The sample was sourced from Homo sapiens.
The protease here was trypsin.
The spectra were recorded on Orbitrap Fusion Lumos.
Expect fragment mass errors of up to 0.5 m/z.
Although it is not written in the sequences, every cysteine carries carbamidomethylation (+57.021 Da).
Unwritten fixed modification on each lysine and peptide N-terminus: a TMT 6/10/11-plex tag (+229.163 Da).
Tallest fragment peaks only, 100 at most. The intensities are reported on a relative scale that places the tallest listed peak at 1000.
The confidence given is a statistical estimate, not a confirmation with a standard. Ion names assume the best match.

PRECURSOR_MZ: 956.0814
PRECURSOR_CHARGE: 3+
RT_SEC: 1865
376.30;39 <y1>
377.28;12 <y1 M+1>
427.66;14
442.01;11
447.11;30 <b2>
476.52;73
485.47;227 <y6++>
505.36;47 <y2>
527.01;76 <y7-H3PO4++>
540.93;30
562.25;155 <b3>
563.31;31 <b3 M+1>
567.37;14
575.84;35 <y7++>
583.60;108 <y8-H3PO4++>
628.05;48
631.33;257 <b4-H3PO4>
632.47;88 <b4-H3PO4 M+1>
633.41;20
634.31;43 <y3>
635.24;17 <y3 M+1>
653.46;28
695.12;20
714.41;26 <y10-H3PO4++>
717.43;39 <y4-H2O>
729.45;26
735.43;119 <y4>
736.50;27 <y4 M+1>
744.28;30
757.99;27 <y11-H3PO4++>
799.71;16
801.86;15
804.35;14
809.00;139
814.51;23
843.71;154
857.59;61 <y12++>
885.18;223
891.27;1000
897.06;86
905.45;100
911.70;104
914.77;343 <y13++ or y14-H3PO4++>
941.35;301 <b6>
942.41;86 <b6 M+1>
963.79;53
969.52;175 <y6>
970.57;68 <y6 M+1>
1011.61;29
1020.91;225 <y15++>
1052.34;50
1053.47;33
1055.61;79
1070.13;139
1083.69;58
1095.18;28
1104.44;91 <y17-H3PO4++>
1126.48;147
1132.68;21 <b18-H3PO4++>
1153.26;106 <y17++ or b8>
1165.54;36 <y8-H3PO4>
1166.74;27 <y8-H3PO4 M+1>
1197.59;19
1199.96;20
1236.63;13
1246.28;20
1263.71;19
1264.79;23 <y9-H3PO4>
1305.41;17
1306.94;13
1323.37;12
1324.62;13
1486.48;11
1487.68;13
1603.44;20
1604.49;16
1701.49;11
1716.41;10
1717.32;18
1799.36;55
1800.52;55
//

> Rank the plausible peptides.
GCDS[Phospho]PDPDTSYVLT[Phospho]PHTEEK
Match probability: 0.98

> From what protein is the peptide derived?
Myocyte-specific enhancer factor 2A (MEF2A, Q02078), residues 95 to 114.

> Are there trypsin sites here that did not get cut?
It has none.

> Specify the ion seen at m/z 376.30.
The ion at m/z 376.30 is y1, corresponding to the last residue (K), charge 1+.